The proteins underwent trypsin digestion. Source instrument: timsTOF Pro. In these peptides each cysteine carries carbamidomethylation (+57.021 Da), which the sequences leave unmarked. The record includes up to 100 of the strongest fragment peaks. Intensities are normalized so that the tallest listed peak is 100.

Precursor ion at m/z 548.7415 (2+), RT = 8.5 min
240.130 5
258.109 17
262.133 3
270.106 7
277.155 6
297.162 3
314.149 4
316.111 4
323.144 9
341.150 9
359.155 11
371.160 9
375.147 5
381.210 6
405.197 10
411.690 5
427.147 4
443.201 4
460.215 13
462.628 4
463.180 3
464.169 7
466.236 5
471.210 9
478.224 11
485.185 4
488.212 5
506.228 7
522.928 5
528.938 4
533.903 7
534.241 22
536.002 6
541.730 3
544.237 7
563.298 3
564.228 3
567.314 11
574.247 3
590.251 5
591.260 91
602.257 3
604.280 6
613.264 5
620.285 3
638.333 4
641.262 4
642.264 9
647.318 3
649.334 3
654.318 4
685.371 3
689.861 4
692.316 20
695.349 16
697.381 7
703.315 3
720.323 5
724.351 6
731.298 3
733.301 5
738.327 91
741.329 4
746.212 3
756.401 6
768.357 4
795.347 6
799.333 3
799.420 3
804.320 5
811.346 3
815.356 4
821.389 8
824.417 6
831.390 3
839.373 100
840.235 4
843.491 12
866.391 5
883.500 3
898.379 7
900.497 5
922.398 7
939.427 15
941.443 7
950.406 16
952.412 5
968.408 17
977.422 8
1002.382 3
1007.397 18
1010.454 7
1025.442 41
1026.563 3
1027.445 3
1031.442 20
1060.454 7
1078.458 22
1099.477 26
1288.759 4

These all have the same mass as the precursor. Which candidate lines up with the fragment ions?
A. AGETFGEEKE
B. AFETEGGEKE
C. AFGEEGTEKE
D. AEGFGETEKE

A
The b and y ions that match come to 10 for A, 2 for B, 3 for C and 5 for D.

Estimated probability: 0.99
Ion assignments:
m/z 258.109: b3
m/z 316.111: internal GEE
m/z 341.150: b4-H2O
m/z 359.155: b4
m/z 405.197: y3
m/z 463.180: internal FGEE
m/z 488.212: b5-H2O
m/z 506.228: b5
m/z 534.241: y4
m/z 591.260: y5
m/z 720.323: y6-H2O
m/z 738.327: y6
m/z 839.373: y7
m/z 950.406: y8-H2O
m/z 968.408: y8
m/z 1025.442: y9